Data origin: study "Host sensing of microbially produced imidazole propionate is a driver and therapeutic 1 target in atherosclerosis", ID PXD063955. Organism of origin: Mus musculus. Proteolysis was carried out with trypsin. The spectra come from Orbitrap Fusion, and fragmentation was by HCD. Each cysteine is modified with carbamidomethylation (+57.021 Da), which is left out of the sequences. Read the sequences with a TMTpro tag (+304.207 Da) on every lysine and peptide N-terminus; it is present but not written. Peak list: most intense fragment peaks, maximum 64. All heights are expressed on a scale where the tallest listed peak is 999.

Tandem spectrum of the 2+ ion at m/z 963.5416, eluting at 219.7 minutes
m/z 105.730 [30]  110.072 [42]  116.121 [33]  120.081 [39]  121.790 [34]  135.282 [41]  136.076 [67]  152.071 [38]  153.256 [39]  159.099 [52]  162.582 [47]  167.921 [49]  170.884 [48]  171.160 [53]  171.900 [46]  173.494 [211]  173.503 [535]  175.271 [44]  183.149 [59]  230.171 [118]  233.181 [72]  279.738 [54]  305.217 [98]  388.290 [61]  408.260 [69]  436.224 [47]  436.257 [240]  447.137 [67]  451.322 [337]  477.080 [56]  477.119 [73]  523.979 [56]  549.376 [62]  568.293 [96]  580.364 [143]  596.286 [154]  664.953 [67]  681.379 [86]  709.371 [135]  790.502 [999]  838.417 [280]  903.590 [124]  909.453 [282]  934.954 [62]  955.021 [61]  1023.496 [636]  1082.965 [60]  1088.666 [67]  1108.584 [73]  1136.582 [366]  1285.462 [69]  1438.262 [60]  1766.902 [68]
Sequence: MCLEANIPLEK
Reliability: confident
Modified residues: only the fixed ones | Elemental formula: C72[13C]14H146N16[15N]4O24S2 | Precursor mass error: +3.9 ppm | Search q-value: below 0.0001 | From protein: CGG triplet repeat-binding protein 1 (Cggbp1, Q8BHG9) | Taxon: Mus musculus | Precursor neutral mass: 1925.069 Da
Explained peaks: 305.217: intact tag | 408.260: a1 | 436.257: b1 | 451.322: y1 | 568.293: a2 | 580.364: y2 | 596.286: b2 | 681.379: a3 | 709.371: b3 | 790.502: y4 | 838.417: b4 | 903.590: y5 | 909.453: b5 | 955.021: prec-NH3++ | 1023.496: b6 | 1088.666: y7 | 1108.584: a7 | 1136.582: b7